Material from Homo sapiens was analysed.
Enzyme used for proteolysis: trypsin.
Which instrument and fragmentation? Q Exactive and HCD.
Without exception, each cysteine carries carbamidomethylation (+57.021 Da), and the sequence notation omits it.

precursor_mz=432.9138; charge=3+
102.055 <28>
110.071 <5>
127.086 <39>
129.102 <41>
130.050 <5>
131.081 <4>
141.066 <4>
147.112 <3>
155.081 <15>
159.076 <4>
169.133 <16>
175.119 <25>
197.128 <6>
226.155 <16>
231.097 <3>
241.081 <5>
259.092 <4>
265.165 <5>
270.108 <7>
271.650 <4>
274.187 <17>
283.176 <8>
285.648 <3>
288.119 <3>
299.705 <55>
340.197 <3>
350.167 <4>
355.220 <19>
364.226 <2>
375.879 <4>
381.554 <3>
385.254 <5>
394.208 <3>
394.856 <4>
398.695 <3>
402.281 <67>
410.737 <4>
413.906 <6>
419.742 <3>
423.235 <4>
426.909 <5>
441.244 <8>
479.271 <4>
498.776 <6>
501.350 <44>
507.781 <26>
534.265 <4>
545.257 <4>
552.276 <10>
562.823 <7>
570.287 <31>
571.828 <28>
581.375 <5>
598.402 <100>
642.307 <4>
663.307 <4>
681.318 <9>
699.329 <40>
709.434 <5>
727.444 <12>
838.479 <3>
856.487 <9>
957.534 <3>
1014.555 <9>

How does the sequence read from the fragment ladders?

For precursor m/z 432.9138 and charge 3+: neutral mass 1295.720 Da.

y series read C-terminus first; origin at water plus a proton (19.018):
y1 175.119: +156.101 = R
y2 274.187: +99.068 = V
y3 402.281: +128.094 = K
y4 501.350: +99.069 = V
y5 598.402: +97.052 = P
y6 727.444: +129.042 = E
y7 856.487: +129.043 = E
y8 957.534: +101.047 = T
y9 1014.555: +57.021 = G
From the last y ion to the whole peptide (MH+): 282.17 = residues not identified by this step

b ladder from the N-terminus, baseline proton = 1.007:
b2 155.081: +154.074 = possibly G + P
b3 283.176: +128.095 = K
b4 340.197: +57.021 = G
b5 441.244: +101.047 = T
b6 570.287: +129.043 = E
b7 699.329: +129.042 = E

So far the sequence reads [154.074 Da]KGTEEPVKVR, with masses in place of the unread parts.

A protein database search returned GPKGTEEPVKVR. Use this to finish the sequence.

154.074: GP, 154.074 by calculation
Total: 1295.720 Da calculated, 1295.720 Da from the precursor.

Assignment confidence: almost certain
Ion assignments: y5 at 598.40, y3 at 402.28, y5++ at 299.71, y4 at 501.35, b7 at 699.33, a2 at 127.09, b6 at 570.29, immonium E at 102.06, y10++ at 571.83, y9++ at 507.78, y1 at 175.12, y6-H2O++ at 355.22, y2 at 274.19, internal PV-CO at 169.13, internal PK at 226.16, b2 at 155.08, y6 at 727.44, b6-H2O at 552.28, y9 at 1014.56, b7-H2O at 681.32, y7 at 856.49, b5 at 441.24, b3 at 283.18, internal GTE-H2O at 270.11, y10-H2O++ at 562.82, y11+++ at 413.91, internal PV at 197.13, y9-H2O++ at 498.78, prec-H2O+++ at 426.91, y3-NH3 at 385.25, b3-H2O at 265.17, y5-NH3 at 581.38, y6-H2O at 709.43, internal EE-H2O at 241.08, internal GT-CO at 131.08, internal GT at 159.08, y8++ at 479.27, internal GT-H2O at 141.07, b5-H2O at 423.24, b7++ at 350.17, internal PKGTEE at 642.31, internal EE at 259.09, b4 at 340.20, internal TE at 231.10, y10+++ at 381.55, y7-H2O++ at 419.74, y8 at 957.53, y7-H2O at 838.48, internal GTE at 288.12, b6++ at 285.65, b8++ at 398.70, y6++ at 364.23